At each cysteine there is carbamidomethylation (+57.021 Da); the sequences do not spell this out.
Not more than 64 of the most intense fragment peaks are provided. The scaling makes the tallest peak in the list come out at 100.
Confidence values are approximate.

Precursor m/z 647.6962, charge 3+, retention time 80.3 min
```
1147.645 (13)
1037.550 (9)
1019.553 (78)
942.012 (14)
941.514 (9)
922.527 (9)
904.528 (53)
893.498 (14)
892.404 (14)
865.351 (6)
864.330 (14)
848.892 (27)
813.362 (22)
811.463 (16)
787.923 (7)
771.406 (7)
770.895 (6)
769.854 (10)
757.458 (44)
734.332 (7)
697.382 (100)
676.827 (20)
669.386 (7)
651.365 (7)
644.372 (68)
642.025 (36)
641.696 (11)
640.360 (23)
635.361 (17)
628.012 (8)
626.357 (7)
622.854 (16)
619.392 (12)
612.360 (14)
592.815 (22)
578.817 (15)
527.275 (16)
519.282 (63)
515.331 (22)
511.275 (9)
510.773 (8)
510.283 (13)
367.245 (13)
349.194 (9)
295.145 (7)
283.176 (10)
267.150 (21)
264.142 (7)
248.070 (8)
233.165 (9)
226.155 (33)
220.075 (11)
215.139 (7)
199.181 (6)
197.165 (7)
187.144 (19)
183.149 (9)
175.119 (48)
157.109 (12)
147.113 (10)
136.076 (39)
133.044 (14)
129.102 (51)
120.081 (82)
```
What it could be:
#1 RPICLGPKDFIENLLR | confident
Precursor error: +0.1 ppm; Intensity explained: 66%; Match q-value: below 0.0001; From protein: Coagulation factor IX (f9b, A0A8P4GRJ5); Location: 438-453; Organism: Dicentrarchus labrax; Measured neutral mass: 1940.067 Da
Annotation: [(120.081, "Imm-F"), (133.044, "Imm-C(cam)"), (157.109, "y1-H2O"), (175.119, "y1"), (226.155, "internal PK"), (264.142, "b4 2+"), (283.176, "internal GPK"), (349.194, "b6 2+"), (367.245, "b3"), (510.283, "y8 2+"), (510.773, "b9-NH3 2+"), (511.275, "b9-NH3 2+ isotope"), (515.331, "y4"), (519.282, "b9 2+"), (527.275, "b4"), (592.815, "b10 2+"), (622.854, "y10 2+"), (626.357, "y5-H2O"), (640.360, "b5"), (641.696, "precursor-H2O 3+"), (642.025, "precursor-NH3 3+"), (644.372, "y5"), (651.365, "y11 2+"), (669.386, "a6"), (697.382, "b6"), (757.458, "y6"), (770.895, "b13 2+"), (787.923, "y13 2+"), (904.528, "y7"), (922.527, "b8"), (1019.553, "y8"), (1037.550, "b9"), (1147.645, "y9")]

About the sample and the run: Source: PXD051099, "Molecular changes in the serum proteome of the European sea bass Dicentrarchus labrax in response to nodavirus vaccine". The sample under study is from Dicentrarchus labrax. Sample conditions: material: blood serum. Protein cleavage by trypsin. Analysis was carried out on Orbitrap Exploris 480.